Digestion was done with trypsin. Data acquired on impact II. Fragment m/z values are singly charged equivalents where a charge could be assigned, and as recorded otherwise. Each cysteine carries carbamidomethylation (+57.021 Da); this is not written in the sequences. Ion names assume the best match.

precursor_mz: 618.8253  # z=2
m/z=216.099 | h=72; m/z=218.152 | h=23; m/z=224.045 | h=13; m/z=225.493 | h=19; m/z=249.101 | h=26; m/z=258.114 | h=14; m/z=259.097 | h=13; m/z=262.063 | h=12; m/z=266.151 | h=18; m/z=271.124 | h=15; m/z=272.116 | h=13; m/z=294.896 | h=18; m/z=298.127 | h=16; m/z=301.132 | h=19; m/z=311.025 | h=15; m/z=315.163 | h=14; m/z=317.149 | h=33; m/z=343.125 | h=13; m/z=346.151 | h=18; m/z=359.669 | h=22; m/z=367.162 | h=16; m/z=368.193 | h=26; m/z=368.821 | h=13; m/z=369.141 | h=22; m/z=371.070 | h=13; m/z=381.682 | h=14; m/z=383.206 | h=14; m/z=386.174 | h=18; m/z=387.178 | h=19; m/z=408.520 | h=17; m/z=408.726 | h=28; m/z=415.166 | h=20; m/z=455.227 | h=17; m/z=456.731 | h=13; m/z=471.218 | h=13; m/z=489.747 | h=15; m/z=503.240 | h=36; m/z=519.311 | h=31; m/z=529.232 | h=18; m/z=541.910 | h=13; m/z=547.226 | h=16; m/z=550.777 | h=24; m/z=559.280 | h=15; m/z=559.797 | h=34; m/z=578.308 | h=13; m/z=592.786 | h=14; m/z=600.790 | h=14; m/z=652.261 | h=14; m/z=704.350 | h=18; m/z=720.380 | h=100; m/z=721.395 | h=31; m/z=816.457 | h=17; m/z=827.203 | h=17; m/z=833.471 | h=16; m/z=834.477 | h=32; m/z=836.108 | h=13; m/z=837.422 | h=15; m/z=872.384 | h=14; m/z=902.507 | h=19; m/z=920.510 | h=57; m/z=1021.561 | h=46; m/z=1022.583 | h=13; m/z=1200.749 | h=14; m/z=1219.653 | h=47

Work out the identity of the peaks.
218.15 y2, 519.31 y5, 720.38 y7, 833.47 y8, 920.51 y9, 1021.56 y10, 216.10 b2, 317.15 b3, 816.46 y8-NH3, 408.73 y8-NH3++, 902.51 y9-H2O, 559.80 y11-NH3++, 386.17 b4-H2O

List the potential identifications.
TNTSLNSSLTAK, probability 99%